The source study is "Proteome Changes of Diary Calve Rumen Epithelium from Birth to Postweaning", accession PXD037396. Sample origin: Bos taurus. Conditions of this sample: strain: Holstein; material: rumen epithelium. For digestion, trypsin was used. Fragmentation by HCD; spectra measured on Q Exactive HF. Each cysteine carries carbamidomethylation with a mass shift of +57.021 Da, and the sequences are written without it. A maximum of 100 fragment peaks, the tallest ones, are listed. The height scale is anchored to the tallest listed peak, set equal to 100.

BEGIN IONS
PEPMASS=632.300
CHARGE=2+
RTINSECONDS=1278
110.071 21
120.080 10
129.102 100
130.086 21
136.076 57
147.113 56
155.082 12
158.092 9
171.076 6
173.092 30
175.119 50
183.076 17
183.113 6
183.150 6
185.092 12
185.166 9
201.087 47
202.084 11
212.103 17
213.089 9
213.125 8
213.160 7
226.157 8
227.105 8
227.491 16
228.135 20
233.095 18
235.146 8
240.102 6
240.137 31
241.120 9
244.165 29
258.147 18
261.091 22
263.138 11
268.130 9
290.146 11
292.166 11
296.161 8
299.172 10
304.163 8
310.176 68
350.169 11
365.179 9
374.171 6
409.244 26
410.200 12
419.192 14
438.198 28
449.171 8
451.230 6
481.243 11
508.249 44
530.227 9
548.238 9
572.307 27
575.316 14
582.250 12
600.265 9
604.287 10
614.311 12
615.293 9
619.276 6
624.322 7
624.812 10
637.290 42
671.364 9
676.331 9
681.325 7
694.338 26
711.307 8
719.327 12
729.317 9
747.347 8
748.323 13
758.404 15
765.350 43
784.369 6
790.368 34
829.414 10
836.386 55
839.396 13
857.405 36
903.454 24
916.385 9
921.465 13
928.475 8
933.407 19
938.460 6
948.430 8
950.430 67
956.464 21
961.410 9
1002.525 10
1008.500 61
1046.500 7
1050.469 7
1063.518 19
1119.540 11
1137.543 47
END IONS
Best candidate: EALNAQEGFER
Confidence in the match: high, 99%
Lower-ranked matches: none
Monoisotopic mass: 1262.5891 Da
Bond coverage: 9 of 10
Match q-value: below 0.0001
Observed mass: 1262.585 Da
Residues the ladder does not order: E1-A2
Annotation: 175.119: y1, 304.163: y2, 451.230: y3, 508.249: y4, 637.290: y5, 765.350: y6, 836.386: y7, 950.430: y8, 1063.518: y9, 201.087: b2, 158.092: y1-NH3, 619.276: y5-H2O, 747.347: y6-H2O, 748.323: y6-NH3, 374.171: y6-H2O++, 933.407: y8-NH3, 1046.500: y9-NH3, 183.076: b2-H2O, 296.161: b3-H2O, 410.200: b4-H2O, 481.243: b5-H2O, 173.092: a2, 299.172: internal-ALN, 120.080: imm F